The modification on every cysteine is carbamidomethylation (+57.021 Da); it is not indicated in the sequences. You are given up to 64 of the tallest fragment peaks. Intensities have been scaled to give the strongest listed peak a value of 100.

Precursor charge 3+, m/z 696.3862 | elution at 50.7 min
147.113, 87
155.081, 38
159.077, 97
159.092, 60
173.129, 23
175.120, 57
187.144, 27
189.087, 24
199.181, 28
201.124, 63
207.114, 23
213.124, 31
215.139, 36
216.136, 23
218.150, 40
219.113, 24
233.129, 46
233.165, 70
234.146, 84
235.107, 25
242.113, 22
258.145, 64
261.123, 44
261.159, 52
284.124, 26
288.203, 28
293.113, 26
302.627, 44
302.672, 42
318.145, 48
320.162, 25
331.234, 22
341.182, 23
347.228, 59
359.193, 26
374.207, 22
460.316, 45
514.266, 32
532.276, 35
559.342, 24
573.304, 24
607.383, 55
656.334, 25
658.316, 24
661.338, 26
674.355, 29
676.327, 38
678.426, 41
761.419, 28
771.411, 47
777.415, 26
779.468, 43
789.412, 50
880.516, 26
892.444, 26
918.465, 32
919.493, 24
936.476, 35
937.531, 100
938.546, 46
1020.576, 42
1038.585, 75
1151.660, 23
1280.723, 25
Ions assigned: [(147.113, "y1 +K"), (234.146, "y2 +S"), (347.228, "y3 +L"), (460.316, "y4 +L"), (607.383, "y5 +F"), (678.426, "y6 +A"), (779.468, "y7 +T"), (880.516, "y8 +T"), (937.531, "y9 +G"), (1038.585, "y10 +T"), (1151.660, "y11 +L"), (159.077, "b2 +TG"), (258.145, "b3 +V"), (359.193, "b4 +T"), (676.327, "b7 +GPY"), (789.412, "b8 +L"), (936.476, "b9 +F"), (216.136, "y2-18"), (1020.576, "y10-18"), (1280.723, "y12-18"), (341.182, "b4-18"), (658.316, "b7-18"), (771.411, "b8-18"), (918.465, "b9-18"), (761.419, "a8"), (155.081, "GP internal"), (173.129, "VT-28 internal"), (187.144, "LT-28 internal"), (201.124, "VT internal"), (215.139, "LT internal"), (219.113, "AF internal"), (233.129, "PY-28 internal"), (233.165, "LF-28 internal"), (261.123, "PY internal"), (261.159, "LF internal"), (318.145, "GPY internal"), (320.162, "TAF internal"), (374.207, "PYL internal")]
Candidates: {"TGVTGPYLFLTGTTAFLLSK": "99%"}
Elemental formula: C99H155N21O28; Theoretical neutral mass: 2086.1350 Da; Precursor error: +0.8 ppm; Intensity explained: 68%; Bond coverage: 16 of 19; Precursor neutral mass: 2086.137 Da; Order not fixed by the main ion series: T1-G2, G5-Y7
Further peaks fit a co-eluting peptide: STYWEYAYEDSMDLIAK, 3+, precursor 695.64. Ions: b2 189.087, y2 218.150, y3 331.234, y5 559.342, y7 777.415, y8 892.444

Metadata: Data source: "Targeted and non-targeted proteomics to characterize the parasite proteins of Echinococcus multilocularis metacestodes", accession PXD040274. The biological source of the sample is Echinococcus multilocularis. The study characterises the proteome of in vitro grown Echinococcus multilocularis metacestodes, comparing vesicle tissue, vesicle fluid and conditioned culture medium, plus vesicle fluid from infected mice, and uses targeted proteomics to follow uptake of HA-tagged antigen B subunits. Experimental condition: material: metacestode vesicle tissue; method: nanoLC C18, Q Exactive, data-dependent label-free. Proteins were cut into peptides with trypsin. The spectra were recorded with HCD fragmentation.